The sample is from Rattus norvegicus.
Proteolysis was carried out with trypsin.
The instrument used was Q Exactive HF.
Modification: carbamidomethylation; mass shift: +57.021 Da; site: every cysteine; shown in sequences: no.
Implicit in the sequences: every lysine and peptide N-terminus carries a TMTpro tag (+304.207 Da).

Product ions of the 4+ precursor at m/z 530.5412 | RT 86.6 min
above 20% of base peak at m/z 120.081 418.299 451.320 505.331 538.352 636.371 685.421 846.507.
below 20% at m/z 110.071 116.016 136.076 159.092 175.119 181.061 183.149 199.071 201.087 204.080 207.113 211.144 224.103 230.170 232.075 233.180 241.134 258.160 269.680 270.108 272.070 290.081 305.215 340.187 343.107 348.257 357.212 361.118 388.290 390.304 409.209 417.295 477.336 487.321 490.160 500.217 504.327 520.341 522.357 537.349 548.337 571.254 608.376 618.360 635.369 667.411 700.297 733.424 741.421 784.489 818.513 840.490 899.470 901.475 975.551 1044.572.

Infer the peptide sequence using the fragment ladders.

Precursor m/z 530.5412, charge 4+, neutral mass 2118.136 Da.

Stepping through the y ions from the C-terminus, beginning from water plus a proton (19.018):
y1 451.320: +432.302 = K(+304.21)
y2 538.352: +87.032 = S
y3 685.421: +147.069 = F
y4 784.489: +99.068 = V
From the final y ion to the whole peptide (MH+): 1334.65 = an unassigned stretch

Start at 1.007 (a proton) and follow the b series from the N-terminus:
b1 418.299: +417.292 = L/I with the terminal +304.21
b2 505.331: +87.032 = S
b3 636.371: +131.040 = M
b4 733.424: +97.053 = P
b5 846.507: +113.083 = L/I
b6 975.551: +129.044 = E

Joining the ladders at b 975.551 and y 784.489: 360.11 = an unassigned stretch

Reading, N- to C-terminus: LSMPLE[gap 360.11]VFSK (unresolved stretches are given as masses). Each L may be isoleucine.

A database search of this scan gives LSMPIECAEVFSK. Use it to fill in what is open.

C[Carbamidomethyl]AE weighs 360.110, for the gap of 360.11.
The peptide's calculated mass is 2118.135 Da.

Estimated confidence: 0.99
Matched peaks: 120.08 is immonium F, 183.15 is PI-CO internal, 201.09 is AE internal, 204.08 is CA-CO internal, 211.14 is PI internal, 232.08 is CA internal, 269.68 is y2 2+, 272.07 is EC-H2O internal, 290.08 is EC internal, 305.22 is tag ion, 340.19 is PIE internal, 343.11 is ECA-H2O internal, 361.12 is ECA internal, 390.30 is a1, 418.30 is b1, 451.32 is y1, 477.34 is a2, 487.32 is b2-H2O, 490.16 is ECAE internal, 500.22 is PIEC internal, 505.33 is b2, 520.34 is y2-H2O, 538.35 is y2, 571.25 is PIECA internal, 608.38 is a3, 618.36 is b3-H2O, 636.37 is b3, 667.41 is y3-H2O, 685.42 is y3, 700.30 is PIECAE internal, 733.42 is b4, 784.49 is y4, 818.51 is a5, 846.51 is b5, 975.55 is b6